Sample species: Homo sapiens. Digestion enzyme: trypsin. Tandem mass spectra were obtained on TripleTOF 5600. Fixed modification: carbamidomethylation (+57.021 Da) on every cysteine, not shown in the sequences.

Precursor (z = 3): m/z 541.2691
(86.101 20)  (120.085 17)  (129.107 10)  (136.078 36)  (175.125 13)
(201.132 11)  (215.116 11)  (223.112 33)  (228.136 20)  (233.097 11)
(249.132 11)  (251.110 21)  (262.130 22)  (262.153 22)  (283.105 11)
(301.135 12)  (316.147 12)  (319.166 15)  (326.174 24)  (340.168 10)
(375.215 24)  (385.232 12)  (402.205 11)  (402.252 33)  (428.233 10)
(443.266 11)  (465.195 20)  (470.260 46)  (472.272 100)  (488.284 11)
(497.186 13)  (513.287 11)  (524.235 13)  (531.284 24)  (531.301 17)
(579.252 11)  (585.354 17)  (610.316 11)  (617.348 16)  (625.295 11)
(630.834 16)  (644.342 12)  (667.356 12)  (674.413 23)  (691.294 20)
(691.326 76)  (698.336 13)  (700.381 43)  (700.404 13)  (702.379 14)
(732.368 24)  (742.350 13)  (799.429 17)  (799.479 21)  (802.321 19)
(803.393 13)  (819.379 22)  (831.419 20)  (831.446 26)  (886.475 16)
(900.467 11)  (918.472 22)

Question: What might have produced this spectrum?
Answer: INFLSNNQCENIR
Chance of being right: 90%

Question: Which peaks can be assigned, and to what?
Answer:
- 228.14: b_2
- 402.25: y_3
- 488.28: b_4
- 513.29: y_4-H2O
- 524.24: y_8²⁺
- 531.28: y_4
- 691.33: y_5
- 803.39: b_7
- 819.38: y_6

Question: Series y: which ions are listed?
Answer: y3, y4, y5, y6 and y8.

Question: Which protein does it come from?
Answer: Origin recognition complex subunit 3 (ORC3, Q9UBD5), residues 355 to 367.